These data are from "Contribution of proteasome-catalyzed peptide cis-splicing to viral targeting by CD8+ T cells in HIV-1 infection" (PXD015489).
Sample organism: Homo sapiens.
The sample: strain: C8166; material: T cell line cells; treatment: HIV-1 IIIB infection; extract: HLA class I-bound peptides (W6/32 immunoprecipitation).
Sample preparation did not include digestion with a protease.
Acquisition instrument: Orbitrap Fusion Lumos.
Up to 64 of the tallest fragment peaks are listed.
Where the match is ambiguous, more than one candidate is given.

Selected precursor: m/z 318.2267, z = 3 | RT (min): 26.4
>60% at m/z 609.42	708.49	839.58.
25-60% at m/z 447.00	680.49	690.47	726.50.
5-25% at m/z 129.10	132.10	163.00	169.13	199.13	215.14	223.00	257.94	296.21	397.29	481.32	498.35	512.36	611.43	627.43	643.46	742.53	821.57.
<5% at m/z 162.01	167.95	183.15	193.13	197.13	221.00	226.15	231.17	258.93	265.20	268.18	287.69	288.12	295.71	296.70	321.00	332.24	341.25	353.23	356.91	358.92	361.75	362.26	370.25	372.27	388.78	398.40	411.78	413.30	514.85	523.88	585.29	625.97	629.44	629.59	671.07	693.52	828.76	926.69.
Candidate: LPVRKKVL 0.99
Mods: none | Intensity explained: 46% | Bonds covered: 5 of 7 | Protein match: DNA oxidative demethylase ALKBH2 (ALKBH2, Q6NS38) | Taxon: Homo sapiens | Precursor neutral mass: 951.658 Da | Order not fixed by the main ion series: R4-K6
Marked peaks: 132.10 [y(1)]; 183.15 [a(2)]; 193.13 [b(2)-H2O]; 231.17 [y(2)]; 353.23 [int(PVR)]; 361.75 [b(6)++]; 411.78 [y(7)-NH3++]; 413.30 [int(RKK)]; 481.32 [int(PVRK)]; 512.36 [int(VRKK)]; 609.42 [int(PVRKK)]; 643.46 [y(5)]; 708.49 [int(PVRKKV)]; 742.53 [y(6)]; 821.57 [b(7)]; 839.58 [y(7)]